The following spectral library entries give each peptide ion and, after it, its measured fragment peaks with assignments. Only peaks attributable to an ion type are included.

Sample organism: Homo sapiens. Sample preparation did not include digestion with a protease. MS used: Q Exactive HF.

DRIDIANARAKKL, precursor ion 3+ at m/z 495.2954
> 684.368 (16) [b6]
> 676.893 (49) [b12^2]
> 668.375 (15) [b12-17^2]
> 612.845 (100) [b11^2]
> 604.825 (15) [b11-17^2 iso1]
> 604.327 (15) [b11-17^2]
> 513.275 (17) [b9^2]
> 500.247 (64) [b4]
> 489.622 (37) [p-17^3]
> 489.290 (26) [p-18^3]
> 456.953 (21) [y12^3]
> 385.221 (10) [b3]
> 260.199 (18) [y2]
> 255.108 (16) [b2-17]
> 132.102 (27) [y1]
Conf.: 99%